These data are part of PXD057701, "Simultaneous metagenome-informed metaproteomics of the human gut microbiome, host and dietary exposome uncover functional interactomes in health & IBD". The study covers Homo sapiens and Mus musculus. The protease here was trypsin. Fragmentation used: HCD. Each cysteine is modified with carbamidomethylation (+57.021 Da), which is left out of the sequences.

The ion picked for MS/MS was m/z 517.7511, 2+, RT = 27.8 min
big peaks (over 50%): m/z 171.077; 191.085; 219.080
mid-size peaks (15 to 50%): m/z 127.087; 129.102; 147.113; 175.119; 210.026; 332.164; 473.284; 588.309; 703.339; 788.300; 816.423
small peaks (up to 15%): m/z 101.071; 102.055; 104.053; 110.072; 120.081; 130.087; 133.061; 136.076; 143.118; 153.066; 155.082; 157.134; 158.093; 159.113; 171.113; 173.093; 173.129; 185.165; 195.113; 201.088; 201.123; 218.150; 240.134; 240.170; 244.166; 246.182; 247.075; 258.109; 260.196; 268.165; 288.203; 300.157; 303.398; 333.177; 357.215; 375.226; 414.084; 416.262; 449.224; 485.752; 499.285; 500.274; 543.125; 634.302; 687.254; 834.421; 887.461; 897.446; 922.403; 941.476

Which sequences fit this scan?
M[+15.9949]ALDN[+0.9840]GGLAR
Match probability: 0.99

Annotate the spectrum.
y1: 175.119
y4: 416.262
y5: 473.284
y6: 588.309
y7: 703.339
y8: 816.423
y9: 887.461
b2: 219.080
b3: 332.164
y1-NH3: 158.093
b2-CH4SO: 155.082
b3-CH4SO: 268.165
a2: 191.085
parent-CH4SO^2: 485.752
internal-GL-CO: 143.118
internal-GL: 171.113
internal-ALD: 300.157
Imm-M: 104.053

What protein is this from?
Inter alpha-trypsin inhibitor, heavy chain 4 (Itih4, A6X935, Mus musculus), residues 429 to 438.